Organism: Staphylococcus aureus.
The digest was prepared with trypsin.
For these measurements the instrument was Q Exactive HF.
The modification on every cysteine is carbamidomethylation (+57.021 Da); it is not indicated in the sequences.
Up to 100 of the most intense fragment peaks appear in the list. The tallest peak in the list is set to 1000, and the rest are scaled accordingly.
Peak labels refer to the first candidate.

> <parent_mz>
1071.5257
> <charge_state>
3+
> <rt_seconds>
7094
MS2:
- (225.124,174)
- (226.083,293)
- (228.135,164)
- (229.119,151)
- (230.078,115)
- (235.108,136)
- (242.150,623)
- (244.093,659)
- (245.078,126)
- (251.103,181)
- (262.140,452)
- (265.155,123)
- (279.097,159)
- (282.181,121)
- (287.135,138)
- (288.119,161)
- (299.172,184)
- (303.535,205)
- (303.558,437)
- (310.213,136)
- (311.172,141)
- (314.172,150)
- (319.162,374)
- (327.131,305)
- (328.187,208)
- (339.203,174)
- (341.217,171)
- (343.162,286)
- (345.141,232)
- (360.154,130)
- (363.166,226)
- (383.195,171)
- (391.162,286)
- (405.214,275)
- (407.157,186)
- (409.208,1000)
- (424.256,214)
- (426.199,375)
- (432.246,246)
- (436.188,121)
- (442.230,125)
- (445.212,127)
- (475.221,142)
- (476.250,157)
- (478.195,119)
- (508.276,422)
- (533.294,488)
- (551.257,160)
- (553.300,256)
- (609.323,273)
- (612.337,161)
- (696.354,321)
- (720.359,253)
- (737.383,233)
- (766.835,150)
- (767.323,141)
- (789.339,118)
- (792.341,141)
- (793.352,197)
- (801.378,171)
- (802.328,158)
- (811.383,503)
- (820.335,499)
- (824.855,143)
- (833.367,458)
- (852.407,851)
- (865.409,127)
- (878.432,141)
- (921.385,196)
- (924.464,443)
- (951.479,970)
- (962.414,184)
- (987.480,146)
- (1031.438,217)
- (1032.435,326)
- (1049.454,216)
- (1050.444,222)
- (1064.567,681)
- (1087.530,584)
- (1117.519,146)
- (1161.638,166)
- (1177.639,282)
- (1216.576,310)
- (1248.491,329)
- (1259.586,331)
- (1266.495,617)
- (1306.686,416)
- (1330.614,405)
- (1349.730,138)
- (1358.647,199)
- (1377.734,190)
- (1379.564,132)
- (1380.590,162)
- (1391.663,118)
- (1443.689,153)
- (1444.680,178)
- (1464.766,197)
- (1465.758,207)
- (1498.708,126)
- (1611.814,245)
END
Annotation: 225.12 (b(2)-NH3); 242.15 (b(2)); 262.14 (y(2)); 288.12 (internal SAE); 310.21 (internal PLV); 314.17 (internal AEL); 327.13 (internal DQT-H2O); 328.19 (internal LVD); 343.16 (internal VNE); 345.14 (internal DQT); 363.17 (internal QYA); 391.16 (internal NEF); 405.21 (b(3)); 409.21 (y(3)); 424.26 (internal PLVN); 476.25 (b(4)); 478.20 (internal NEFS); 508.28 (y(4)); 553.30 (internal PLVNE); 609.32 (y(5)); 720.36 (y(6)-NH3); 737.38 (y(6)); 833.37 (b(7)); 852.41 (y(7)); 951.48 (y(8)); 962.41 (b(8)); 1031.44 (b(9)-H2O); 1032.44 (b(9)-NH3); 1049.45 (b(9)); 1064.57 (y(9)); 1177.64 (y(10)); 1259.59 (b(11)); 1306.69 (y(11)); 1358.65 (b(12)); 1377.73 (y(12)); 1464.77 (y(13)); 1465.76 (y(13) isotope); 1611.81 (y(14))
Sequences that fit:
* IQYAQNDESPLVNEFSAELLVDQTVFDK | confident, 99%
Chemical formula: C143H218N34O50; Calculated mass: 3211.5561 Da; Precursor mass error: -0.3 ppm; Intensity explained: 47%; Bonds covered: 21 of 27